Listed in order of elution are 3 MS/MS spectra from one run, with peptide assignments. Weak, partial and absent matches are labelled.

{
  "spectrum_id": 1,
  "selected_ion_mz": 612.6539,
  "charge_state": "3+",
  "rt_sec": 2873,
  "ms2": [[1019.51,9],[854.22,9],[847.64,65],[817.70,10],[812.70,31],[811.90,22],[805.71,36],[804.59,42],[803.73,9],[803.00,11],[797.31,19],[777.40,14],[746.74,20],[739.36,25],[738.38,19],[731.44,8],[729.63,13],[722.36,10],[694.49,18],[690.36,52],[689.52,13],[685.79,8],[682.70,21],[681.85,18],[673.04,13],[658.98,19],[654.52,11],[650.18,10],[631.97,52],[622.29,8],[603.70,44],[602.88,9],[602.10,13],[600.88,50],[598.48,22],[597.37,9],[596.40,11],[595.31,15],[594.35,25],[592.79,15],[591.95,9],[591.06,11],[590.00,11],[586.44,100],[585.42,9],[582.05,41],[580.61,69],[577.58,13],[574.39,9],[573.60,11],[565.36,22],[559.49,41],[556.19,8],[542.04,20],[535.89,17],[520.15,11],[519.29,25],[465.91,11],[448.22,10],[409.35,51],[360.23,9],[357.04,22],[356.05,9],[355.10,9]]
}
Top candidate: VIM[+15.9949]ITGDNKGTAVAIC[+57.0215]R at M+1
Conf.: 90%
Organism: Mus musculus
Peak labels:
360.23,b3
448.22,y3
519.29,y4
520.15,y4 M+1
556.19,b5-H2O
658.98,b13++
689.52,y6
694.49,b14++
847.64,y8

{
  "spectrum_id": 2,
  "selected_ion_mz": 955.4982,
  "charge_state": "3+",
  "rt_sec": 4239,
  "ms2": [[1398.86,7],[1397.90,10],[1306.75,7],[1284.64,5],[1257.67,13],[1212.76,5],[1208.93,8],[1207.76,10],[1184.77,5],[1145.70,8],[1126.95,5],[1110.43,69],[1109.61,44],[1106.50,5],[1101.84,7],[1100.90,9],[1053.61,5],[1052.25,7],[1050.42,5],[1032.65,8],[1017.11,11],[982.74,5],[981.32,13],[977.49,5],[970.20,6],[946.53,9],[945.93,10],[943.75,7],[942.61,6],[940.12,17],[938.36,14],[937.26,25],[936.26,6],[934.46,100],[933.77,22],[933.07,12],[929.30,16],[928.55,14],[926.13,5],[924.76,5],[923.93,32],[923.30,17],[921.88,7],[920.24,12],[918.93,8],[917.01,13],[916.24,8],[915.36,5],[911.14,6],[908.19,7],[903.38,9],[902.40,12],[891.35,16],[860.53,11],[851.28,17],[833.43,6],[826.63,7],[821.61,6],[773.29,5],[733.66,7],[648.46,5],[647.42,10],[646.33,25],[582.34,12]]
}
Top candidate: VTDRNITLSLVAN[+0.9840]PSHLEAADPVVM[+15.9949]GK
Conf.: 55%
Other contenders: VTDRN[+0.9840]ITLSLVANPSHLEAADPVVM[+15.9949]GK - 20%
The doubt is over which residue is modified.
Peak labels (first sequence):
646.33,y6
647.42,y6 M+1
860.53,b16++
917.01,b17++
923.93,y18-H2O++
933.07,y18++
981.32,b18++
1017.11,b19++
1032.65,y10
1110.43,b21++
1145.70,y11
1212.76,b11
1257.67,b24++

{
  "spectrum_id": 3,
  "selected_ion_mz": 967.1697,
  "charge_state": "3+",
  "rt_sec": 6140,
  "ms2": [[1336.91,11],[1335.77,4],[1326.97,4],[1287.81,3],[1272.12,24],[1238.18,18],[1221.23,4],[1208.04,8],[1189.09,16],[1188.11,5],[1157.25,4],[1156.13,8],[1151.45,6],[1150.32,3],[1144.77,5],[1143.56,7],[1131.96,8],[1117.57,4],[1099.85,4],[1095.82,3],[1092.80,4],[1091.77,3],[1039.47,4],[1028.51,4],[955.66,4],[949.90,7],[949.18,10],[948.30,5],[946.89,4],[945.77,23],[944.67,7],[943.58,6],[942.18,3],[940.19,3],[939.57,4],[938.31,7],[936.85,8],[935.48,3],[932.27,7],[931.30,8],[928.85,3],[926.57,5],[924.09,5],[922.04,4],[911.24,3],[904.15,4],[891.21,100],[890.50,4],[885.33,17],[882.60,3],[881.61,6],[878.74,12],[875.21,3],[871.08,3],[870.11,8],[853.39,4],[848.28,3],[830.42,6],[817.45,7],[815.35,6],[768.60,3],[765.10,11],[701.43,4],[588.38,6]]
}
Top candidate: DIQENDEEAVQVKEQSILELGSLLAK at M+1
Conf.: 85%
Organism: Mus musculus
Peak labels:
588.38,y6
701.43,y7
765.10,y14++
830.42,y8
878.74,y16++ or b15++
891.21,y24+++
943.58,y9
1092.80,y20++
1150.32,y21++
1272.12,y23++
1335.77,y24++

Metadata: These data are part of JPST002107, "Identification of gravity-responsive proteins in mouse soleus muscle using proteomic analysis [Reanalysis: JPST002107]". The sample derives from Mus musculus. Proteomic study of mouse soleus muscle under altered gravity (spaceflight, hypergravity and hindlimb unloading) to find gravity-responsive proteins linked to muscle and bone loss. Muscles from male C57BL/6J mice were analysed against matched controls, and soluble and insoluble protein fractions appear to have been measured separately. Proteins were cut into peptides with trypsin. The fragmentation method was CID, and the measurements were made on LTQ Orbitrap Elite. The fragment scans are low resolution (about ±0.5 m/z).